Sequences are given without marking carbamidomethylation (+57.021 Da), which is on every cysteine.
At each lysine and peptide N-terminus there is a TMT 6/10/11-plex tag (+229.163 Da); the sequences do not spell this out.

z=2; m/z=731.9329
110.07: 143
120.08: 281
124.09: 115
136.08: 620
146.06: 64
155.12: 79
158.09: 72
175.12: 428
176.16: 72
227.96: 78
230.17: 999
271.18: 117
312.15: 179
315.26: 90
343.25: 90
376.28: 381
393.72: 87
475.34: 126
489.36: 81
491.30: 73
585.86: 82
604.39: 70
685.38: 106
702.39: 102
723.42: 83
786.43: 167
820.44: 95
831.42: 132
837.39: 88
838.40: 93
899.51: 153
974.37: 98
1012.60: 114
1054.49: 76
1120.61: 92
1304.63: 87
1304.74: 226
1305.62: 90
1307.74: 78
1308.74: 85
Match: LNNNTILYLR (99%)
Modified residues: only the fixed ones
Elemental formula: C63[13C]4H112N17[15N]O18
Monoisotopic mass: 1461.8507 Da
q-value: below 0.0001
Protein: GH16429p (RagC-D, Q7K519)
Fragment annotation: 175.12 y1+ +R | 1120.61 y9+ | 343.25 b1+ +L | 685.38 b4+ +NNN | 786.43 b5+ +T | 899.51 b6+ +I | 1012.60 b7+ +L | 158.09 y1-NH3+ | 271.18 y2-NH3+ | 315.26 a1+ | 723.42 prec-NH3++ | 136.08 Imm-Y | 230.17 intact tag

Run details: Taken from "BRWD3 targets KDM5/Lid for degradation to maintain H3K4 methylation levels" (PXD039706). This one is from Drosophila melanogaster. Digestion was done with trypsin. The instrument in this experiment was Orbitrap Fusion; ions were fragmented by HCD.